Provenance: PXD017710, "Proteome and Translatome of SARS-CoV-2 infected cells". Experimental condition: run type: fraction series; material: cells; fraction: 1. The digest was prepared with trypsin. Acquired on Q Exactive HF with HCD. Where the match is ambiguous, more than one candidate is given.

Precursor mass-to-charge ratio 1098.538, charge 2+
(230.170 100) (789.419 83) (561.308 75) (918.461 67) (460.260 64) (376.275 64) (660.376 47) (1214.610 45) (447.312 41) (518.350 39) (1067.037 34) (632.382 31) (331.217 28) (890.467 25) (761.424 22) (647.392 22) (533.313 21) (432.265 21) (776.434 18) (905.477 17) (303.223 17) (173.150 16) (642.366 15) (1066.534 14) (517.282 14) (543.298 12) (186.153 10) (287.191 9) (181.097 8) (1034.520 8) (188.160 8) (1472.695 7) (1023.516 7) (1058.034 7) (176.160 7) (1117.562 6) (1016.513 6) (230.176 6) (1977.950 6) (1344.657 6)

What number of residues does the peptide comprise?
Residues: 15.

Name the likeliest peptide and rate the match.
[+229.1629]-TETVEEPM[+15.9949]EEEEAAK[+229.1629]
Chance of being right: 99%

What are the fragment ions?
tag ion 230.170; b5 789.419; b3 561.308; b6 918.461; b2 460.260; y1 376.275; b4 660.376; y9-CH4SO 1214.610; y2 447.312; y3 518.350; precursor-CH4SO++ iso1 1067.037; a4 632.382; b1 331.217; a6 890.467; a5 761.424; y4 647.392; a3 533.313; a2 432.265; y5 776.434; y6 905.477; a1 303.223; b4-H2O 642.366; precursor-CH4SO++ 1066.534; b3-H2O 543.298; y7 1034.520; y11-CH4SO 1472.695; y8-CH4SO 1117.562; y7-H2O 1016.513

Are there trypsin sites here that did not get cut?
No.